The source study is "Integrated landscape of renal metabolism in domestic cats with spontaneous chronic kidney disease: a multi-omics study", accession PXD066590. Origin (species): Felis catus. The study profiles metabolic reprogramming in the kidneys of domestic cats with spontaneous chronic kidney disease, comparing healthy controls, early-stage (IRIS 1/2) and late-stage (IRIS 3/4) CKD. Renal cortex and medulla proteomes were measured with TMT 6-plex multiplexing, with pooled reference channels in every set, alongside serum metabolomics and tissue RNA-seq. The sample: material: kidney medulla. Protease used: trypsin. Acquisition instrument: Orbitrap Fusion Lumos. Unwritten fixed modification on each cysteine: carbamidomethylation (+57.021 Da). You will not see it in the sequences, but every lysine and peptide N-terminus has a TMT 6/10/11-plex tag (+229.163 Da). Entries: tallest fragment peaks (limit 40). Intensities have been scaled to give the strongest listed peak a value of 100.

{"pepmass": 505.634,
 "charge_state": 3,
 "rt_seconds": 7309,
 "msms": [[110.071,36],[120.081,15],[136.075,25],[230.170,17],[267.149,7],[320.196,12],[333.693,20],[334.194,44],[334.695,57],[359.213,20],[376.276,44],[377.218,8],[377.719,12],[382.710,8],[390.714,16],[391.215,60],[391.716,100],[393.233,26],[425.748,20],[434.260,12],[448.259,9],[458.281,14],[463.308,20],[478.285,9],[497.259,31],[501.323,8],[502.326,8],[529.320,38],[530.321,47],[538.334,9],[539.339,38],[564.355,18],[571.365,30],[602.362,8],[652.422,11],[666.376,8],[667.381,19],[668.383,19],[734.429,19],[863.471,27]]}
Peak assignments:
136.075	Imm-Y
230.170	tag ion
359.213	b1
376.276	y1
458.281	b2
539.339	y2
571.365	b3
652.422	y3
734.429	b4
863.471	b5
Peptide: EVLYELYK - 0.99
Mods: only the fixed ones
Share of listed intensity explained: 26%
Bond coverage: 7 of 7
From protein: V-type proton ATPase subunit C (ATP6V1C1, A0ABI7Y5Y2)
Organism: Felis catus
Neutral mass: 1513.880 Da